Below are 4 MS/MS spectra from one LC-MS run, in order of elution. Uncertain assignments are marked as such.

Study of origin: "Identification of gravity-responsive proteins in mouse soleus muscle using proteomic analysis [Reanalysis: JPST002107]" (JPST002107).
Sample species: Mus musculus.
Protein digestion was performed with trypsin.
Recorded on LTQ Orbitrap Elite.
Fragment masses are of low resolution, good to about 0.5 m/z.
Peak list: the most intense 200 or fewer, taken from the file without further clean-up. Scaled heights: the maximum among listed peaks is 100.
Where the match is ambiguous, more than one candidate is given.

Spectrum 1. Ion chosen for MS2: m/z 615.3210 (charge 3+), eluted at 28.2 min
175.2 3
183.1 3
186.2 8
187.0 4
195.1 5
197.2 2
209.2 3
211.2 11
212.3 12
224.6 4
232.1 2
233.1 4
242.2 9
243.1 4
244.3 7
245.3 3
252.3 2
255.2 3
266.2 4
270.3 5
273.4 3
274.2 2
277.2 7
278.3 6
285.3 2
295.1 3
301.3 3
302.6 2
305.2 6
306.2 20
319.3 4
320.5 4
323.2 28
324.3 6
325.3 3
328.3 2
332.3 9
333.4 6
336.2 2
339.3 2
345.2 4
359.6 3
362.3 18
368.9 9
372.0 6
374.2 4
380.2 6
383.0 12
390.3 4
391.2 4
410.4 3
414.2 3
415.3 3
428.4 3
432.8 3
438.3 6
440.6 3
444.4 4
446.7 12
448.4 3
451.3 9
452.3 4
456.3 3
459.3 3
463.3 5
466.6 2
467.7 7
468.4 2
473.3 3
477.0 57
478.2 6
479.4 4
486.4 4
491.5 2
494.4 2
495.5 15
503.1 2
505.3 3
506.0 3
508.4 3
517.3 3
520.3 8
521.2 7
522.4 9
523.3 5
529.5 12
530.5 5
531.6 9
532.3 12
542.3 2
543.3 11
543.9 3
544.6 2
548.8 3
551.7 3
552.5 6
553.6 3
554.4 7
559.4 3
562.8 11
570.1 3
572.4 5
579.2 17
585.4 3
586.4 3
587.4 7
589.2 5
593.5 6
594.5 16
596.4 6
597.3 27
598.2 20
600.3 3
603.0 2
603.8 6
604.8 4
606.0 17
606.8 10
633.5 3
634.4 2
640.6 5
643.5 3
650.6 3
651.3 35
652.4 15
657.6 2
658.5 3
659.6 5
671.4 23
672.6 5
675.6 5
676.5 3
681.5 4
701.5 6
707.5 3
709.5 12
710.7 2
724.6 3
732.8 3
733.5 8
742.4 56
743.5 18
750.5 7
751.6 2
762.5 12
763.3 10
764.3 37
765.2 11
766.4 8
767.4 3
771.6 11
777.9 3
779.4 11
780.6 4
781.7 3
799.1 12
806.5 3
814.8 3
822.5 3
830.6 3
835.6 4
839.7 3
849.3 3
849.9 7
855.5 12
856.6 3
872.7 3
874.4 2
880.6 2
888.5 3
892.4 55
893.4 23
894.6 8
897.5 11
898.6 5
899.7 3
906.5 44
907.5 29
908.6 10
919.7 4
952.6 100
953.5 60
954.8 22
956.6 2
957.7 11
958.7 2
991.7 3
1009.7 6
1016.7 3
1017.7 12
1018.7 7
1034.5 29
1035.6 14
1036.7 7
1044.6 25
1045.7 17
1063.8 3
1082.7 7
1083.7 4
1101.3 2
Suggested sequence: no peptide assigned

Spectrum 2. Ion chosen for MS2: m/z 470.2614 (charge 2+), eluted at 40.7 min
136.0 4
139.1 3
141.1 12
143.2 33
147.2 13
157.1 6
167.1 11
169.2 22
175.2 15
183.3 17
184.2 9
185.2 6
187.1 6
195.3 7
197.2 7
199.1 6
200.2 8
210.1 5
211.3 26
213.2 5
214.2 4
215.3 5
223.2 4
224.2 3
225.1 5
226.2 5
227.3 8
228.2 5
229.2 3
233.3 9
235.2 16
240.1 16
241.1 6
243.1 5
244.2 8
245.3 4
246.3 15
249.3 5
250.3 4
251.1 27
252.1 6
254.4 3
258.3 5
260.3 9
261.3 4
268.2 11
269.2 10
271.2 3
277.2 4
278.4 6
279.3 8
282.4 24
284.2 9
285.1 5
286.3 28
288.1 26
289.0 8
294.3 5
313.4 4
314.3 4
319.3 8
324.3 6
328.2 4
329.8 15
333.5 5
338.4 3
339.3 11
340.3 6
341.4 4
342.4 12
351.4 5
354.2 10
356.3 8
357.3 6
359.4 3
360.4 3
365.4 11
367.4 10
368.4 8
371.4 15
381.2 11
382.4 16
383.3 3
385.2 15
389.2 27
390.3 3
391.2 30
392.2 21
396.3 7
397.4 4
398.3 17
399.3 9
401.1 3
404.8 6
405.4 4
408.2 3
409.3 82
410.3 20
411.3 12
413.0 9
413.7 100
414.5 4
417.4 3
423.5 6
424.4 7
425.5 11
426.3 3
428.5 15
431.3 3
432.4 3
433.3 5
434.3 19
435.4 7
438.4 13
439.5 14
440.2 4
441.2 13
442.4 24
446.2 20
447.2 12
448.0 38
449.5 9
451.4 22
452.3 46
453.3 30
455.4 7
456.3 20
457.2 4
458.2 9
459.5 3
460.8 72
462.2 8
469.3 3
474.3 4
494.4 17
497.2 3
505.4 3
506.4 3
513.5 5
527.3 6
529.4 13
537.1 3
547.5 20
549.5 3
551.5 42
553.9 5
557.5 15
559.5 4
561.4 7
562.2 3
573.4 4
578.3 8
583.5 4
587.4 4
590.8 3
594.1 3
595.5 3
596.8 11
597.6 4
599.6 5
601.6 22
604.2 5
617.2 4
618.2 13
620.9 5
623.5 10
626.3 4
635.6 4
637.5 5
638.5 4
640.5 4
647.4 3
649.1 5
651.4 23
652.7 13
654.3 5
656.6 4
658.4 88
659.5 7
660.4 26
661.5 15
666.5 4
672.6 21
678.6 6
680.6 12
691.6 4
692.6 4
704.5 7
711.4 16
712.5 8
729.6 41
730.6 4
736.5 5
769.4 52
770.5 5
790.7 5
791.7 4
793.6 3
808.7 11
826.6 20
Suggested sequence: LPAPD(cam)EKI, probability 40% or LPAPDE(cam)KI, probability 25% or LPAPDEK(cam)I, probability 5%
Assigned peaks, assuming the first: a2+ 183.3 | b2+ 211.3 | y2+ 260.3 | b3+ 282.4 | y3+ 389.2 | y3+ iso1 390.3 | y7++ 413.7 | precursor-H2O++ 460.8 | b5+ 551.5 | y4+ 561.4 | y4+ iso1 562.2 | y5+ 658.4 | y5+ iso1 659.5 | b6+ 680.6 | y6+ 729.6 | y6+ iso1 730.6 | y7+ 826.6

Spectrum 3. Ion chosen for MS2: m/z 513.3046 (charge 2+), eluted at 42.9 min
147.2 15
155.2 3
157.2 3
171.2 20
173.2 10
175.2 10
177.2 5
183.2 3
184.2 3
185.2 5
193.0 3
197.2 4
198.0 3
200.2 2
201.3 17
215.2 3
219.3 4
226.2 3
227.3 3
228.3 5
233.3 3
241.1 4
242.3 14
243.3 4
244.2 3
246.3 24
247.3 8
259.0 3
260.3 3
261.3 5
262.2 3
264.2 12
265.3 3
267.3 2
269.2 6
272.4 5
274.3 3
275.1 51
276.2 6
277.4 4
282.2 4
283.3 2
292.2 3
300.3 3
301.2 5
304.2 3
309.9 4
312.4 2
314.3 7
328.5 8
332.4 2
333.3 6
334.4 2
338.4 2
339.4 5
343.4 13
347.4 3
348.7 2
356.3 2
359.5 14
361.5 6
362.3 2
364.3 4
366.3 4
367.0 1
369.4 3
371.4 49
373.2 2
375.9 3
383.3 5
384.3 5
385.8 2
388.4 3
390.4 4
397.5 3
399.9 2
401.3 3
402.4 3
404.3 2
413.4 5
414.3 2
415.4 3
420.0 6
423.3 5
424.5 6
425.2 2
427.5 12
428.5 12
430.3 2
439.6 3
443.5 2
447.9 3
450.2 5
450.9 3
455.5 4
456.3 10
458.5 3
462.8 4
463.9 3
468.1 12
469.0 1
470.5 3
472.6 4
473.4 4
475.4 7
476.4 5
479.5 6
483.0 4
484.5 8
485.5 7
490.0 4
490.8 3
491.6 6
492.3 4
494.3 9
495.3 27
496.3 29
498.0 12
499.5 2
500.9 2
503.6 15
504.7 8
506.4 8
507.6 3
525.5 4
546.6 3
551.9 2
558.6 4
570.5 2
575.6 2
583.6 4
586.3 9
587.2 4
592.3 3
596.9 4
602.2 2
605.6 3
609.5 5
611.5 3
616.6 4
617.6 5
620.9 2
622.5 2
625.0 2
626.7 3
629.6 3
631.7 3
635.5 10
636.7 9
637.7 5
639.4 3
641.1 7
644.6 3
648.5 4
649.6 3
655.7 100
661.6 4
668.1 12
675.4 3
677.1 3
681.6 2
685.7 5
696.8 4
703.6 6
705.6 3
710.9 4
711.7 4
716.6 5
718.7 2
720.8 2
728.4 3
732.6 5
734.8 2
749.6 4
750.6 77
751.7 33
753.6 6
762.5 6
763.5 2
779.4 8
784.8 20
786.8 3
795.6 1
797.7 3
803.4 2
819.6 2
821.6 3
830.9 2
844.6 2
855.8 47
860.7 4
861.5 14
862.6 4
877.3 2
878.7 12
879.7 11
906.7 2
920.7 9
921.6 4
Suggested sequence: AVAEPGIQLK, probability 60%
Assigned peaks: y1+ 147.2 | b2+ 171.2 | b3+ 242.3 | y6++ 328.5 | a4+ 343.4 | b4+ 371.4 | y3+ 388.4 | y4-NH3+ 484.5 | b6+ 525.5 | y6+ 655.7 | y7+ 784.8 | y8+ 855.8

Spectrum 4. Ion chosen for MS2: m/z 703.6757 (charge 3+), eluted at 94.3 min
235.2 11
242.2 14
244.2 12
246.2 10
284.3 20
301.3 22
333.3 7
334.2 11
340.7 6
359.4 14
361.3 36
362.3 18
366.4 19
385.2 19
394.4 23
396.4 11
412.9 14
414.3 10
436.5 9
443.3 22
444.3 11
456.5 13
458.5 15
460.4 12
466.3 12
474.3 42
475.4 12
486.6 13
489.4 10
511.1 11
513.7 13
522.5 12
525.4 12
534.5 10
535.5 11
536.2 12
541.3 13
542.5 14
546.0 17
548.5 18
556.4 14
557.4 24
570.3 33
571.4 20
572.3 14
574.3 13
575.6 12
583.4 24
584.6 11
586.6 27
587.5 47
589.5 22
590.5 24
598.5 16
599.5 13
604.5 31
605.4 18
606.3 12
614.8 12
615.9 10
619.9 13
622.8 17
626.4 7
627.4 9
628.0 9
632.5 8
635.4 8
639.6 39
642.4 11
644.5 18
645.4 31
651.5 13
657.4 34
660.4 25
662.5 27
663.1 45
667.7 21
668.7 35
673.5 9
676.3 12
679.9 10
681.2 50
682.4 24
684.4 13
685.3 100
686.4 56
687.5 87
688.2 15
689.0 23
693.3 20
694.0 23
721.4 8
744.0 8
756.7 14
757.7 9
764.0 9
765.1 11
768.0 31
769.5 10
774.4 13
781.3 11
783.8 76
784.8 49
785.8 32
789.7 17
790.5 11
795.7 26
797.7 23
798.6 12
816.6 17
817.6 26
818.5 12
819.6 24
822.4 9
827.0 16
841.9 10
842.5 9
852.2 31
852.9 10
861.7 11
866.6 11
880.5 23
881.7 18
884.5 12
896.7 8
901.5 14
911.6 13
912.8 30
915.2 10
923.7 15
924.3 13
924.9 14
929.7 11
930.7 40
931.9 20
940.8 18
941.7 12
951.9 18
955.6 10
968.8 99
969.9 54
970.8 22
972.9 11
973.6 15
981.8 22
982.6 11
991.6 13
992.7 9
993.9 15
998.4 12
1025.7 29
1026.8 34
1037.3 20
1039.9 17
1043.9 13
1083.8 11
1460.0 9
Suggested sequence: (cam)-DSVVLNFNPFMAFNPDPK, probability 85%
Molecular formula: C97H141N23O28S; Theoretical neutral mass: 2108.0037 Da; Error: +0.7 ppm; Bond coverage: 6 of 17; Protein: Carnitine O-palmitoyltransferase 2, mitochondrial (Cpt2, P52825); Residues whose order the peaks leave open: S2-N6, N8-P9, F10-F13, N14-D16, P17-K18
Assigned peaks: y2+ 244.2 | b9++ 522.5 | y5+ 570.3 | y11++ 639.6 | b6+ 685.3 | b6+ iso1 686.4 | y17++ 968.8